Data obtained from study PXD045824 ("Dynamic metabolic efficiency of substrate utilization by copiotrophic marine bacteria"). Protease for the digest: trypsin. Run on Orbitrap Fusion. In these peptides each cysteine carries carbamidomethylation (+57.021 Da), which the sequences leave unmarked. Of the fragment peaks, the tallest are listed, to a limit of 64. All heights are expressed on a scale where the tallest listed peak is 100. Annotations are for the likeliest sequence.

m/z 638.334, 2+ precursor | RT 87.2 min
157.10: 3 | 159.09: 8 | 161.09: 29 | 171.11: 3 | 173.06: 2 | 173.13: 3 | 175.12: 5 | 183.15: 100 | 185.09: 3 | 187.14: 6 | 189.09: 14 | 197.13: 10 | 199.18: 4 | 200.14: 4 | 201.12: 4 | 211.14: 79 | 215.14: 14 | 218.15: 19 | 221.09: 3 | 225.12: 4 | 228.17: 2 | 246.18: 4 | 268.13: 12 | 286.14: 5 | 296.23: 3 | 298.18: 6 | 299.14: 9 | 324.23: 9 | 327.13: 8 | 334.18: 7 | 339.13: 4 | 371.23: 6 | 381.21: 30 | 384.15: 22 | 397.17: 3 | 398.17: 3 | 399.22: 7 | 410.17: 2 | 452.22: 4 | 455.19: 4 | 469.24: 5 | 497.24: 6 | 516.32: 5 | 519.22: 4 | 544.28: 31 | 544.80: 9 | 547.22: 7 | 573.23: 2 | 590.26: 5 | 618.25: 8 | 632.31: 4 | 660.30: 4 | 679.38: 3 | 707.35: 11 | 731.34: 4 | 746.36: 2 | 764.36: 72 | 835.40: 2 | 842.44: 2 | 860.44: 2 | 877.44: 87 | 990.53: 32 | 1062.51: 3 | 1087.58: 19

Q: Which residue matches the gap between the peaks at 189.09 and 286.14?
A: The observed gap, 97.05, agrees with the residue mass of proline (P), 97.05.

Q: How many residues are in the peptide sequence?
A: It contains 11 residues.

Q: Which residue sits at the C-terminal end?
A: The residue is lysine (K).

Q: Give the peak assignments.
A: y2 +AK (218.15), y3 +Y (381.21), y6 +GYY (764.36), y7 +I (877.44), y8 +L (990.53), y9 +P (1087.58), b2 +TS (189.09), b3 +P (286.14), b4 +L (399.22), y2-H2O (200.14), y2-NH3 (201.12), b3-H2O (268.13), a2 (161.09), a4 (371.23), SP-CO internal (157.10), IG internal (171.11), PL-CO internal (183.15), SP internal (185.09), PL internal (211.14), GY internal (221.09), SPL internal (298.18), YY-CO internal (299.14), PLI internal (324.23), YY internal (327.13), IGY internal (334.18), GYY internal (384.15), YYA internal (398.17), IGYY internal (497.24), GYYY internal (547.22)

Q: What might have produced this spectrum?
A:
- TSPLIGYYYAK (prob. 99%)